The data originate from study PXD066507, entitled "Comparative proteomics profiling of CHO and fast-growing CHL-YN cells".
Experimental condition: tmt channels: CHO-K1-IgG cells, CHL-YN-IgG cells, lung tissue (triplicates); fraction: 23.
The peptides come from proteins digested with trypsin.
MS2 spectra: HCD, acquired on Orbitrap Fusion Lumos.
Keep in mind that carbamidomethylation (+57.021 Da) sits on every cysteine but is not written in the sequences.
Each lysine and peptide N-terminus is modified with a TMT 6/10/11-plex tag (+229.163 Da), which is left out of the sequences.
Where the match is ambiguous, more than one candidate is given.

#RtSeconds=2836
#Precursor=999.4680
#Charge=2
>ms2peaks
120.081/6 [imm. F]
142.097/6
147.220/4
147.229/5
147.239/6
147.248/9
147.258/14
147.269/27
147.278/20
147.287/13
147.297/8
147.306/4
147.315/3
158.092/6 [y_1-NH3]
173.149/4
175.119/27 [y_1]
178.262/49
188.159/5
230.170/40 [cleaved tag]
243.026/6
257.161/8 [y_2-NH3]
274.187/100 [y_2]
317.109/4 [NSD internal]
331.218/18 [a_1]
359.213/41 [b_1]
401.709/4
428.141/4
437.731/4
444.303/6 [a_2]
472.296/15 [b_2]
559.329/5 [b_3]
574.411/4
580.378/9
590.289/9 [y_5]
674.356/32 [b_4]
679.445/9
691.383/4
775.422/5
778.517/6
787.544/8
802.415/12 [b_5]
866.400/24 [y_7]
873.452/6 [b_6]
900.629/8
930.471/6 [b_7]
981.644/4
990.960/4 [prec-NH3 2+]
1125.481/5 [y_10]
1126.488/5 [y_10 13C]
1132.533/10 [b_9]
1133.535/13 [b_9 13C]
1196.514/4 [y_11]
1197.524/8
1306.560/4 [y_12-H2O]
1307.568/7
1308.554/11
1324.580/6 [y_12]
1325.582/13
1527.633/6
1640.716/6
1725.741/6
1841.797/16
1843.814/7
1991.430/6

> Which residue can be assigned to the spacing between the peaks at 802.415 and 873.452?
Between the peaks lies a gap of 71.037, matching alanine (A), for which the residue mass is 71.037.

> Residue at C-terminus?
Arginine, R.

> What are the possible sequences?
ELSDQAGSDFENSDVR, 0.99

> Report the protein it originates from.
Heat shock 70 kDa protein 12A (A0A8C2QC38), residues 194 to 209 (not unique: other genes encoding it, 3).

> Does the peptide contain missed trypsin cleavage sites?
Zero missed sites.